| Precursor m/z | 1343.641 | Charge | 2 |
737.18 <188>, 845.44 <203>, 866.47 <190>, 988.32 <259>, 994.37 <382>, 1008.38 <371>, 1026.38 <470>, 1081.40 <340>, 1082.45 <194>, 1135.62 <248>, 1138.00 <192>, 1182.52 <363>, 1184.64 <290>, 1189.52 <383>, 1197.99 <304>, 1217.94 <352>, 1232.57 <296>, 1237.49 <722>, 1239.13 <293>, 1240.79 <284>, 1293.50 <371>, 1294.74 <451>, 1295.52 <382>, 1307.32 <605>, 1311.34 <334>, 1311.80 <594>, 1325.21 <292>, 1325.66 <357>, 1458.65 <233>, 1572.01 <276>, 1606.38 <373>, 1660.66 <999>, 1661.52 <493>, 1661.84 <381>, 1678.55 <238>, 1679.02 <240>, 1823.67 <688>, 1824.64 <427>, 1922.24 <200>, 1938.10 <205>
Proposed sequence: VITYEGSLYSDFETSQEYNLLSK
Chance of being right: 90%
Lower-ranked matches: none close
Modifications: none; Chemical formula: C121H180N26O43; From protein: General transcription and DNA repair factor IIH subunit TFB2 (TFB2, Q02939); Species: Saccharomyces cerevisiae; Precursor neutral mass: 2685.267 Da
Marked peaks: 737.18 y6, 866.47 y7, 994.37 y8, 1081.40 y9, 1182.52 y10, 1311.34 y11, 1458.65 y12, 1660.66 y14, 1823.67 y15, 1237.49 y21++, 1026.38 b9, 845.44 b8-H2O, 1008.38 b9-H2O, 1082.45 y9 iso1, 1661.52 y14 iso1, 1824.64 y15 iso1

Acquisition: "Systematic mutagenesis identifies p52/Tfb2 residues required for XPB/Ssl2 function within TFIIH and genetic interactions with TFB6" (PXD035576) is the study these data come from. Taxonomy: Saccharomyces cerevisiae. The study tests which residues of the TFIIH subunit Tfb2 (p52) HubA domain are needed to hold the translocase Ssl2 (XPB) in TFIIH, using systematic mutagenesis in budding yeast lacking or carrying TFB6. Recorded for this sample: material: Rad3-protein A immunoprecipitate (TFIIH) from whole-cell extract; medium: CSM minus leucine; extract: IgG pull-down, TEV elution, trypsin digest. Protease for the digest: trypsin. The mass spectrometer used for acquisition was Orbitrap Eclipse. Fragment masses are of low resolution, good to about 0.5 m/z.